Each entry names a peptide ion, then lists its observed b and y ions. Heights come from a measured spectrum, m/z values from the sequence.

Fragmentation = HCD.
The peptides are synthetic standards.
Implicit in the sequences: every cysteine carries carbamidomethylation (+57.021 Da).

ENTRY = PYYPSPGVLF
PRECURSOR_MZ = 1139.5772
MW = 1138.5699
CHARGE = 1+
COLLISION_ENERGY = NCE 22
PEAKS
{716.398, 100} <y7>
{532.313, 47} <y5>
{974.498, 36} <b9>
{861.414, 34} <b8>
{879.461, 28} <y8>
{608.271, 22} <b5>
{424.187, 6} <b3>
{521.239, 3} <b4>
{762.346, 3} <b7>
{705.324, 2} <b6>
{619.345, 2} <y6>
{261.123, 2} <b2>
{1042.524, 1} <y9>
{279.170, 1} <y2>
{378.239, 1} <y3>

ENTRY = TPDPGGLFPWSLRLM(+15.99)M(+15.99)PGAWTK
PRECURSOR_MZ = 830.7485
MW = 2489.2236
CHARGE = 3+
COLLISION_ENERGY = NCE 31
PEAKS
{314.135, 100} <b3>
{1089.055, 88} <y19²⁺>
{853.431, 88} <y14²⁺>
{199.108, 64} <b2>
{926.966, 47} <y15²⁺>
{1040.529, 40} <y18²⁺>
{248.160, 38} <y2>
{147.113, 37} <y1>
{659.351, 29} <y6>
{434.240, 24} <y3>
{1146.569, 21} <y20²⁺>
{983.508, 19} <y16²⁺>
{1012.018, 17} <y17²⁺>
{785.383, 15} <b8>
{638.314, 14} <b7>
{806.387, 9} <y7>
{1029.003, 7} <b19²⁺>
{525.230, 6} <b6>
{562.298, 6} <y5>
{505.277, 6} <y4>
{668.349, 5} <y11²⁺>
{468.209, 5} <b5>

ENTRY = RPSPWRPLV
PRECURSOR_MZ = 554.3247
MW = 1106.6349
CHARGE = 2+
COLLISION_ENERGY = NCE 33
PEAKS
{951.541, 100} <y8>
{390.717, 79} <b6²⁺>
{767.456, 28} <y6>
{328.223, 28} <y3>
{495.785, 23} <b8²⁺>
{624.325, 21} <b5>
{384.232, 21} <y6²⁺>
{854.488, 19} <y7>
{254.161, 18} <b2>
{118.086, 12} <y1>
{476.274, 10} <y8²⁺>
{231.170, 10} <y2>
{341.193, 9} <b3>
{780.426, 6} <b6>

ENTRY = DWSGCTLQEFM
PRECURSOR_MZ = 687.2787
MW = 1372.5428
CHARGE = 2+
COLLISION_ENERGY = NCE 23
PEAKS
{150.058, 100} <y1>
{297.127, 78} <y2>
{1077.431, 53} <b9>
{820.329, 30} <b7>
{948.388, 22} <b8>
{554.228, 22} <y4>
{302.114, 20} <b2>
{426.169, 14} <y3>
{606.198, 11} <b5>
{707.245, 8} <b6>
{389.146, 8} <b3>

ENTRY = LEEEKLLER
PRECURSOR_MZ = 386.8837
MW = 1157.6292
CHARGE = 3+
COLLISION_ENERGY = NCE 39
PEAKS
{530.330, 100} <y4>
{175.119, 89} <y1>
{417.246, 80} <y3>
{658.425, 37} <y5>
{304.162, 32} <y2>
{787.467, 26} <y6>
{243.134, 17} <b2>
{329.716, 7} <y5²⁺>
{916.510, 2} <y7>

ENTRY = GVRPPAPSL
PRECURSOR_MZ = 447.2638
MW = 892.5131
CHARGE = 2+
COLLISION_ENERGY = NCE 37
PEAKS
{578.341, 100} <b6>
{313.198, 47} <b3>
{316.187, 23} <y3>
{157.097, 16} <b2>
{219.134, 12} <y2>
{132.102, 11} <y1>
{254.156, 8} <b5²⁺>
{410.251, 7} <b4>
{737.430, 7} <y7>
{762.426, 6} <b8>
{581.329, 3} <y6>
{289.674, 3} <b6²⁺>
{338.200, 3} <b7²⁺>
{507.304, 2} <b5>
{205.629, 2} <b4²⁺>
{675.394, 1} <b7>

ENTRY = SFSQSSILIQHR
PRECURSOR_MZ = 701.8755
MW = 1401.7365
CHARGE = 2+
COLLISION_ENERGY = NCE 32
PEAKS
{953.553, 100} <y8>
{666.405, 76} <y5>
{866.521, 54} <y7>
{440.236, 46} <y3>
{235.108, 45} <b2>
{553.320, 42} <y4>
{1168.643, 38} <y10>
{779.489, 36} <y6>
{175.119, 31} <y1>
{584.825, 24} <y10²⁺>
{1081.611, 22} <y9>
{312.178, 19} <y2>
{477.280, 8} <y8²⁺>
{322.140, 8} <b3>
{658.359, 7} <y11²⁺>

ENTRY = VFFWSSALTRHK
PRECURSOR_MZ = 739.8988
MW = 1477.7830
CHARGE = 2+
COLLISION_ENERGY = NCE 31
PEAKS
{899.506, 100} <y8>
{247.144, 76} <b2>
{616.830, 58} <y10²⁺>
{1085.585, 55} <y9>
{812.474, 41} <y7>
{1232.653, 33} <y10>
{394.213, 32} <b3>
{690.365, 24} <y11²⁺>
{543.296, 20} <y9²⁺>
{654.405, 20} <y5>
{725.442, 19} <y6>
{541.320, 18} <y4>
{147.113, 17} <y1>
{284.172, 9} <y2>
{1195.626, 8} <b10>
{440.273, 7} <y3>
{580.292, 6} <b4>
{1332.685, 6} <b11>
{666.846, 5} <b11²⁺>
{450.257, 5} <y8²⁺>
{667.324, 5} <b5>

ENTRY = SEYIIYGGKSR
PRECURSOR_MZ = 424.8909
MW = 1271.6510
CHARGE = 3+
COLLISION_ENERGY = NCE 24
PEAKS
{528.795, 100} <y9²⁺>
{217.082, 30} <b2>
{390.722, 27} <y7²⁺>
{447.264, 27} <y8²⁺>
{447.267, 27} <y4>
{667.352, 16} <y6>
{780.436, 12} <y7>
{504.289, 11} <y5>
{334.180, 8} <y6²⁺>
{593.317, 7} <y10²⁺>
{380.145, 5} <b3>
{390.246, 3} <y3>
{493.229, 3} <b4>
{252.648, 2} <y5²⁺>
{175.119, 1} <y1>
{262.151, 1} <y2>
{893.520, 1} <y8>

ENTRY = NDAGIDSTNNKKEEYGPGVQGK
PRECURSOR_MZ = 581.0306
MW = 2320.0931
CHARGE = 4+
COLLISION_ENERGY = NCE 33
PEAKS
{925.948, 100} <y17²⁺>
{617.634, 95} <y17³⁺>
{230.077, 91} <b2>
{674.336, 87} <y19³⁺>
{698.015, 59} <y20³⁺>
{585.336, 59} <y6>
{642.357, 58} <y7>
{868.434, 43} <y16²⁺>
{293.171, 42} <y6²⁺>
{655.329, 37} <y18³⁺>
{579.292, 36} <y16³⁺>
{805.420, 30} <y8>
{204.134, 29} <y2>
{301.114, 28} <b3>
{332.193, 26} <y3>
{488.283, 24} <y5>
{147.113, 21} <y1>
{824.918, 19} <y15²⁺>
{774.394, 17} <y14²⁺>
{934.463, 15} <y9>
{1063.505, 14} <y10>
{736.357, 13} <y21³⁺>
{550.281, 12} <y15³⁺>
{321.682, 12} <y7²⁺>
{717.373, 9} <y13²⁺>
{1011.000, 9} <y19²⁺>
{660.351, 8} <y12²⁺>
{982.490, 8} <y18²⁺>
{1191.600, 7} <y11>
{358.136, 7} <b4>
{431.261, 7} <y4>
{596.304, 6} <y11²⁺>
{403.214, 5} <y8²⁺>

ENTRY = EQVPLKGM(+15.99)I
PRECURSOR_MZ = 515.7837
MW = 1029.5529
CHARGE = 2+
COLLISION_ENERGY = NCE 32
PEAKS
{674.391, 100} <y6>
{258.108, 51} <b2>
{337.699, 29} <y6²⁺>
{464.254, 20} <y4>
{773.459, 17} <y7>
{577.338, 8} <y5>
{357.177, 6} <b3>
{132.102, 3} <y1>
{336.159, 2} <y3>
{279.137, 1} <y2>
{387.233, 1} <y7²⁺>
{899.466, 1} <b8>

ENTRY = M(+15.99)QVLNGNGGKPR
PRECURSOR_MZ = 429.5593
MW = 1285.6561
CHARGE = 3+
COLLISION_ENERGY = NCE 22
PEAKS
{456.754, 100} <y9²⁺>
{506.288, 90} <y10²⁺>
{400.212, 44} <y8²⁺>
{276.101, 29} <b2>
{272.172, 24} <y2>
{375.170, 23} <b3>
{514.310, 16} <y5>
{343.191, 14} <y7²⁺>
{570.318, 12} <y11²⁺>
{799.417, 7} <y8>
{685.374, 7} <y7>
{257.658, 6} <y5²⁺>
{314.680, 4} <y6²⁺>
{488.254, 3} <b4>
{628.353, 3} <y6>
{659.318, 2} <b6>
{400.267, 2} <y3>
{602.297, 2} <b5>
{175.119, 1} <y1>

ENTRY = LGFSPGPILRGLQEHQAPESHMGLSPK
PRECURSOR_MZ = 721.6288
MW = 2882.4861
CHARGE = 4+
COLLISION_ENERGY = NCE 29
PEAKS
{827.101, 100} <y23³⁺>
{856.435, 75} <y8>
{856.111, 43} <y24³⁺>
{1082.530, 43} <y10>
{924.141, 35} <y26³⁺>
{244.166, 28} <y2>
{171.113, 23} <b2>
{795.071, 23} <b22³⁺>
{1153.567, 19} <y11>
{318.181, 16} <b3>
{794.750, 16} <y22³⁺>
{775.743, 15} <y21³⁺>
{405.213, 14} <b4>
{331.198, 14} <y3>
{743.392, 14} <y20³⁺>
{147.113, 13} <y1>
{541.769, 13} <y10²⁺>
{632.344, 11} <y6>
{709.846, 11} <y13²⁺>
{769.403, 8} <y7>
{905.134, 8} <y25³⁺>
{559.287, 7} <b6>
{501.303, 7} <y5>
{428.721, 6} <y8²⁺>
{577.287, 5} <y11²⁺>
{838.396, 5} <y15²⁺>
{1192.102, 5} <b22²⁺>
{641.316, 5} <y12²⁺>
{1001.500, 4} <y18²⁺>
{1191.621, 3} <y22²⁺>
{1281.626, 3} <y12>
{985.477, 3} <y9>
{1240.147, 3} <y23²⁺>
{656.340, 3} <b7>